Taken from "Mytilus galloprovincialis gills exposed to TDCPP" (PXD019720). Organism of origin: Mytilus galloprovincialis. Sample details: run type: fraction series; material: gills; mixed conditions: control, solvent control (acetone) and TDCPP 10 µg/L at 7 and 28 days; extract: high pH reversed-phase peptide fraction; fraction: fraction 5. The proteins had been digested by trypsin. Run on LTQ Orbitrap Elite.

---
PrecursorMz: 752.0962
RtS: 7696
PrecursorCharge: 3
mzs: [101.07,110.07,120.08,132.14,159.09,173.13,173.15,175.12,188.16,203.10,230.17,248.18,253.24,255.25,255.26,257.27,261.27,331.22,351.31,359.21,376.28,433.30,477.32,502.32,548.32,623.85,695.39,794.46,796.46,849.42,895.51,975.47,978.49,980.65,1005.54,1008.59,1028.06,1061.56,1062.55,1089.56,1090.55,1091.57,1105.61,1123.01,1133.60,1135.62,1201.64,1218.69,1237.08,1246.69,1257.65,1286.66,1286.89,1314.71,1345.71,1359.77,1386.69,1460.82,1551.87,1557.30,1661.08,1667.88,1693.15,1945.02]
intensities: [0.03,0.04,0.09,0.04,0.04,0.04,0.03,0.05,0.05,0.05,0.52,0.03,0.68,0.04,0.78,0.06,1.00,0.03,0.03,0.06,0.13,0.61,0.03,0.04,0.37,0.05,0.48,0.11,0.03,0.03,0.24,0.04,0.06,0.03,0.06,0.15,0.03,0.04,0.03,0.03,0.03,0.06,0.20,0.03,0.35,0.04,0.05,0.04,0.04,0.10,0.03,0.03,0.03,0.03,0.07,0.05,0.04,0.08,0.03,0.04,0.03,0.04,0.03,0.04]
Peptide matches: {"(+229.16)-EK(+229.16)C(+57.02)EQIITVFN(+0.98)GK(+229.16)": "confident"}
Modified residues: a TMT 6/10/11-plex tag on the N-terminus, a TMT 6/10/11-plex tag on K2, carbamidomethylation on C3, deamidation on N11 and a TMT 6/10/11-plex tag on K13
Calculated mass: 2253.2647 Da
Mass error: +0.9 ppm
Matched intensity: 48%
Bond coverage: 10 of 12
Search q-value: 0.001
From protein: RRM domain-containing protein (MGAL_10B046523, A0A8B6ELI7)
Location: 245-257
Order not shown by the fragments: K2-E4
Marked peaks:
101.07 imm. Q
120.08 imm. F
230.17 intact tag
331.22 a1
359.21 b1
376.28 y1
433.30 y2
548.32 y3
623.85 b6^2+
695.39 y4
794.46 y5
895.51 y6
1005.54 b4
1008.59 y7
1105.61 a5
1133.60 b5
1218.69 a6
1246.69 b6
1359.77 b7
1460.82 b8